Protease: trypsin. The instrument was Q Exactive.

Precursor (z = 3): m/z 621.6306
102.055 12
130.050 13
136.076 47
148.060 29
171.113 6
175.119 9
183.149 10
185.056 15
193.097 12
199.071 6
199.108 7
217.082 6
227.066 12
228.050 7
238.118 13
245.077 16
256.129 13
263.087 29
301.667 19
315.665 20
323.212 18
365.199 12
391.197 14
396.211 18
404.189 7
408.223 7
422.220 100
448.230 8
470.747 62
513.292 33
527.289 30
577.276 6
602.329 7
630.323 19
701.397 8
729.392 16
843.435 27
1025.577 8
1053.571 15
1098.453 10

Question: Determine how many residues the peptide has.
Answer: The peptide is 15 residues long.

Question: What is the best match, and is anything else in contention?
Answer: (itraq4)-HNPHVNPLPTGYEDE
Est. probability: 0.99

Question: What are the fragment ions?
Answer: 102.055 (immonium E) | 130.050 (y1-H2O) | 136.076 (immonium Y) | 148.060 (y1) | 171.113 (int. PT-CO) | 199.108 (int. PT) | 238.118 (int. PTG-H2O) | 245.077 (y2-H2O) | 256.129 (int. PTG) | 263.087 (y2) | 315.665 (b4++) | 365.199 (b5++) | 396.211 (b2) | 422.220 (b6++) | 448.230 (int. NPHV) | 470.747 (b7++) | 527.289 (b8++) | 602.329 (a4) | 630.323 (b4) | 701.397 (a5) | 729.392 (b5) | 843.435 (b6) | 1025.577 (a8) | 1053.571 (b8)